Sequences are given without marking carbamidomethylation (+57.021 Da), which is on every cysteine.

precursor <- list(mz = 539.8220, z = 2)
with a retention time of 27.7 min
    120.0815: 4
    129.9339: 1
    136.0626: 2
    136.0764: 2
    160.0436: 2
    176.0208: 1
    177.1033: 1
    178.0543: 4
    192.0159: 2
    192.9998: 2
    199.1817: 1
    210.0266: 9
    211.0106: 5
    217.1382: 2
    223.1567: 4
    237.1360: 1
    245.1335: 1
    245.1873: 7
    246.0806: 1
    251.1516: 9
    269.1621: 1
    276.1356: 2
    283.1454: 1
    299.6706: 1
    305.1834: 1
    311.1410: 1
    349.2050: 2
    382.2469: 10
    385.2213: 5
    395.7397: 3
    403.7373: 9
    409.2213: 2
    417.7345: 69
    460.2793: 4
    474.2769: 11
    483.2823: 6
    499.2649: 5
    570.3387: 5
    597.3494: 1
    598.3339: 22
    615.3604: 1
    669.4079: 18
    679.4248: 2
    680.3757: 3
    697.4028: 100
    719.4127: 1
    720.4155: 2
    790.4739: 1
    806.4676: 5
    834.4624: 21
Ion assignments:
y2 +LL	245.1873
y3 +H	382.2469
b3 +RLD	385.2213
b4 +N	499.2649
b5 +V	598.3339
b5^2	299.6706
b6 +V	697.4028
b6^2	349.2050
b7 +H	834.4624
b7^2	417.7345
b8^2 +L	474.2769
b6-NH3	680.3757
b7-NH3^2	409.2213
a5	570.3387
a6	669.4079
a7	806.4676
int. HL-CO	223.1567
int. VH	237.1360
int. HL	251.1516
Sequence: RLDNVVHLL
How sure: 0.99
PTMs: none
Elemental formula: C48H83N15O13
Precursor error: -0.0 ppm
Bonds covered: 6 of 8
Protein match: Small ribosomal subunit protein uS4 (rpsD, A0A2C9CID0)

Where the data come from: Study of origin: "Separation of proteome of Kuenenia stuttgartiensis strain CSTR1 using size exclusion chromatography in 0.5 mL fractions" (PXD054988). Sample origin: Candidatus Kuenenia stuttgartensis. Recorded for this sample: run type: fraction series; strain: CSTR1; material: cell extract; extract: size exclusion fraction F4 (0.5 mL); fraction: F4. The proteins had been digested by trypsin. Fragmentation by HCD; spectra measured on Orbitrap Fusion.